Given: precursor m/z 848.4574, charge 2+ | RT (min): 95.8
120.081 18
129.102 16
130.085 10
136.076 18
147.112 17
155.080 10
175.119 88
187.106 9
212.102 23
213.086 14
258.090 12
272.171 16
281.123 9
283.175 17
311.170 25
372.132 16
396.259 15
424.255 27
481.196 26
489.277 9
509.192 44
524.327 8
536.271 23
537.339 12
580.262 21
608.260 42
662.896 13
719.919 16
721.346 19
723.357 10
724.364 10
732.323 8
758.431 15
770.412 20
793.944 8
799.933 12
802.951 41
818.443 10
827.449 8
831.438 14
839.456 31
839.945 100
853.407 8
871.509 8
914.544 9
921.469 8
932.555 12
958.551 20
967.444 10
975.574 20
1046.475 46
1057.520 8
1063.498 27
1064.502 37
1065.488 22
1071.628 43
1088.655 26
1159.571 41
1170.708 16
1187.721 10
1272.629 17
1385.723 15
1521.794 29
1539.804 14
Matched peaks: 175.119 = y_1, 975.574 = y_8, 1088.655 = y_9, 1187.721 = y_10, 662.896 = y_11++, 719.919 = y_12++, 799.933 = y_13++, 258.090 = b_2, 372.132 = b_3, 509.192 = b_4, 608.260 = b_5, 721.346 = b_6, 921.469 = b_8, 1521.794 = b_13, 524.327 = y_4-NH3, 758.431 = y_6-NH3, 871.509 = y_7-NH3, 958.551 = y_8-NH3, 1071.628 = y_9-NH3, 1170.708 = y_10-NH3, 481.196 = a_4, 580.262 = a_5, 839.456 = precursor-H2O++, 839.945 = precursor-NH3++, 120.081 = imm. F
ID: PC(+57.02)NHVLSLSFPIRR 99%
Elemental formula: C75H122N24O19S
Monoisotopic mass: 1694.9039 Da
Intensity explained: 50%
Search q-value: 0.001
From protein: Glutamate dehydrogenase 1, mitochondrial (Glud1, P26443)
Residues: 111-124
Precursor neutral mass: 1694.900 Da

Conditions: The sample was obtained from Mus musculus. Recorded for this sample: genotype: wild type. Digest: trypsin. Instrument: Q Exactive Plus (fragmentation by HCD).